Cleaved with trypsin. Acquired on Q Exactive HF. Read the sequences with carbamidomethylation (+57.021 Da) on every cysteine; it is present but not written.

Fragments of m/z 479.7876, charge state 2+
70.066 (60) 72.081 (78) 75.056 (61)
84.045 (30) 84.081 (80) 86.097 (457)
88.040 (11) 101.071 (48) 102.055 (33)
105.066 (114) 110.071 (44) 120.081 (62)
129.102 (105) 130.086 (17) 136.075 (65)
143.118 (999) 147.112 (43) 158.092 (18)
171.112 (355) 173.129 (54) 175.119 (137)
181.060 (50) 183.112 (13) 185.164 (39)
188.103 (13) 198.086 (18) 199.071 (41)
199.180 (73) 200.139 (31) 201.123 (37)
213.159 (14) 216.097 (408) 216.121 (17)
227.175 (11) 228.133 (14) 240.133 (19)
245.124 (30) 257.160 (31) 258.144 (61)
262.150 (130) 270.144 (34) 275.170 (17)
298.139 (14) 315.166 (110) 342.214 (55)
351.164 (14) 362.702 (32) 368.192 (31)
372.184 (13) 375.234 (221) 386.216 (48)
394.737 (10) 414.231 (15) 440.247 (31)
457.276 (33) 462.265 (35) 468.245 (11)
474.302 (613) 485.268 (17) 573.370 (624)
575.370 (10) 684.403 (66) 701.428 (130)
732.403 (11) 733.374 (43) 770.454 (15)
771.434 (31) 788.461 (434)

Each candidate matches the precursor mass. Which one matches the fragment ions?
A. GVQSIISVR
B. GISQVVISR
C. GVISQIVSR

B

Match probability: 99%
Marked peaks: [(72.081, "imm. V"), (84.045, "imm. Q-NH3"), (86.097, "imm. L/I"), (101.071, "imm. Q"), (143.118, "a2"), (158.092, "y1-NH3"), (171.112, "b2"), (173.129, "int. IS-CO"), (175.119, "y1"), (183.112, "int. IS-H2O"), (185.164, "int. VI-CO"), (188.103, "int. SQ-CO"), (198.086, "int. SQ-H2O"), (200.139, "int. QV-CO"), (201.123, "int. IS"), (213.159, "int. VI"), (216.097, "int. SQ"), (228.133, "int. QV"), (240.133, "b3-H2O"), (245.124, "y2-NH3"), (258.144, "b3"), (262.150, "y2"), (315.166, "int. SQV"), (342.214, "y6-H2O++"), (368.192, "b4-H2O"), (375.234, "y3"), (386.216, "y7-NH3++"), (394.737, "y7++"), (414.231, "int. SQVV"), (457.276, "y4-NH3"), (468.245, "b5-NH3"), (474.302, "y4"), (485.268, "b5"), (573.370, "y5"), (684.403, "y6-NH3"), (701.428, "y6"), (770.454, "y7-H2O"), (771.434, "y7-NH3"), (788.461, "y7")]